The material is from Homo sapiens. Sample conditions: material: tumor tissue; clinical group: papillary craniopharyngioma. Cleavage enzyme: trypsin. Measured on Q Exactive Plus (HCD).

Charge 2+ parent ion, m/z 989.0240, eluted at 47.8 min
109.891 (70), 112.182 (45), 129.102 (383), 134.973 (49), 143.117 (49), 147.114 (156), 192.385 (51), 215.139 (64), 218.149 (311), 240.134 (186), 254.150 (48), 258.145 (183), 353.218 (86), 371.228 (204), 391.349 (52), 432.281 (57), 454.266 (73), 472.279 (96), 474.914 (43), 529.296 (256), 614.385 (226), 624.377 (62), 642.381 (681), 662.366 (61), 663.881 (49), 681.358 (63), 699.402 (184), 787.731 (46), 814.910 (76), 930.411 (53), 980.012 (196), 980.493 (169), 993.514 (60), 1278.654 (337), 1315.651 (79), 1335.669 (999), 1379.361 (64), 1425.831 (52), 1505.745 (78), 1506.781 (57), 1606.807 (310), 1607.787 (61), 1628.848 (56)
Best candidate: KEITGIGPSTTTETETIAK, firm
PTMs: none; Formula: C84H145N21O33; Theoretical neutral mass: 1976.0314 Da; Mass error: +1.1 ppm; Intensity explained: 86%; Backbone bonds with an ion: 11 of 18; Protein match: Vacuolar protein sorting-associated protein 26A (VPS26A, O75436); Protein's organism: Homo sapiens
Fragment assignments: 129.102 -> y1-H2O, 147.114 -> y1, 215.139 -> internal IT, 218.149 -> y2, 240.134 -> b2-H2O, 258.145 -> b2, 353.218 -> b3-H2O, 371.228 -> b3, 432.281 -> y4, 454.266 -> b4-H2O, 472.279 -> b4, 529.296 -> b5, 614.385 -> a6, 624.377 -> b6-H2O, 642.381 -> b6, 662.366 -> y6, 699.402 -> b7, 814.910 -> b16-H2O++, 980.012 -> precursor-H2O++, 980.493 -> precursor-NH3++, 993.514 -> y9, 1278.654 -> y12, 1315.651 -> b13, 1335.669 -> y13, 1505.745 -> y15, 1606.807 -> y16